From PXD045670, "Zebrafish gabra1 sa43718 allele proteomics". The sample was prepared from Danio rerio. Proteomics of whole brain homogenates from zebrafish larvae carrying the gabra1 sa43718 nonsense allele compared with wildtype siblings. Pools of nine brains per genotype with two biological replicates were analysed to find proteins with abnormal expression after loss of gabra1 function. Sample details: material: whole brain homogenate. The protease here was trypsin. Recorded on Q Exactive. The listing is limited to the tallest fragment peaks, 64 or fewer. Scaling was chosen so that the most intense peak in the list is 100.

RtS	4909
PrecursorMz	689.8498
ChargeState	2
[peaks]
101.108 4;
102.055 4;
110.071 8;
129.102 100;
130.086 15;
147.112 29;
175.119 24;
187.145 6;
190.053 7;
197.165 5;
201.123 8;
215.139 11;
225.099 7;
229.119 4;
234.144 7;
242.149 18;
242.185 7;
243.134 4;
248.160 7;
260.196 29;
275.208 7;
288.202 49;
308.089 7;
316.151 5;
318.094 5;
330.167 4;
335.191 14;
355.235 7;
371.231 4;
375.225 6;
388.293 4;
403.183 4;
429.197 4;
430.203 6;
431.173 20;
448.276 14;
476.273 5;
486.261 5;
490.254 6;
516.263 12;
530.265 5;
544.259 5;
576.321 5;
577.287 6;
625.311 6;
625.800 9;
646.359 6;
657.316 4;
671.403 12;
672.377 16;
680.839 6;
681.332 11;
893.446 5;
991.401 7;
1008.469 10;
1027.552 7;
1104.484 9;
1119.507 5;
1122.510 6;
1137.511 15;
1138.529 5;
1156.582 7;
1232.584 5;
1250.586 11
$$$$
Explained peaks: y1 +K = 147.112, y2 +K = 275.208, y3 +L = 388.293, y7 = 893.446, y8 +D = 1008.469, y9 +E = 1137.511, y10 +L = 1250.586, y10 2+ = 625.800, b2 +KL = 242.185, b3 +E = 371.231, b4 +D = 486.261, b8 = 991.401, b9 +L = 1104.484, b10 +K = 1232.584, y1-H2O = 129.102, y1-NH3 = 130.086, y9-H2O = 1119.507, a1 = 101.108, p-H2O 2+ = 680.839, p-NH3 2+ = 681.332, int(SEL) = 330.167, E immonium = 102.055
Likeliest peptide: KLEDEC[Carbamidomethyl]SELKK (prob. 0.99)
Theoretical neutral mass: 1377.6810 Da
Bonds covered: 7 of 10
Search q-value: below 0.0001
Observed mass: 1377.685 Da
Residues the ladder does not order: E5-E8